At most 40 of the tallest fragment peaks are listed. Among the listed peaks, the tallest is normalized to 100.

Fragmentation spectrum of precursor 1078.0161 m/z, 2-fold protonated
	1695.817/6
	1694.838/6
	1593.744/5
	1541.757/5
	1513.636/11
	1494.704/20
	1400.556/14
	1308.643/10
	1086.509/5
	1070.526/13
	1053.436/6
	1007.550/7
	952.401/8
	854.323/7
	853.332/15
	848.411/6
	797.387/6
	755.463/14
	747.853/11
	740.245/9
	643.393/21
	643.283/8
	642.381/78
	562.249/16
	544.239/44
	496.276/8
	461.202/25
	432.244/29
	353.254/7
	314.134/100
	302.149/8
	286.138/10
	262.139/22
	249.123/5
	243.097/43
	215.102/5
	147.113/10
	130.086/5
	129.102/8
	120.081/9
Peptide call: (+27.99)-DVAFTVGEGEDHDIPIGIDK 0.90
Mods: formylation on the N-terminus | Matched intensity: 79% | Bonds covered: 12 of 19 | Protein match: Peptidyl-prolyl cis-trans isomerase FKBP5 (FKBP5, Q13451) | Protein's organism: Homo sapiens | Neutral mass: 2154.018 Da | Residues the ladder does not order: D1-V2, G7-E8, G9-D11, H12-D13, P15-I16, G17-I18
Identified fragments:
- b3, 314.134
- y6, 642.381
- b5-H2O, 544.239
- b2, 243.097
- y4, 432.244
- b4, 461.202
- y2, 262.139
- y14, 1494.704
- b5, 562.249
- y7, 755.463
- b13, 1400.556
- b14, 1513.636
- y14²⁺, 747.853
- y12, 1308.643
- y1, 147.113
- a3, 286.138
- immonium F, 120.081
- y1-H2O, 129.102
- int(PIGID), 496.276
- y9, 1007.550
- y15²⁺, 797.387
- y1-NH3, 130.086
- int(FT), 249.123
- a2, 215.102

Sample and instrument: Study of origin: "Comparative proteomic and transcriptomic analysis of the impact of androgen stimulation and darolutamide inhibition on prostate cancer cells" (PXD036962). Species sampled: Homo sapiens. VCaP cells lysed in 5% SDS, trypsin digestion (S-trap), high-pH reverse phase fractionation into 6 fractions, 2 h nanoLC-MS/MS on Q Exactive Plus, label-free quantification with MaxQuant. Experimental condition: strain: VCaP; material: prostate cancer cell line. Protein digestion was performed with trypsin. The measurements used Q Exactive Plus as the mass spectrometer and HCD for fragmentation.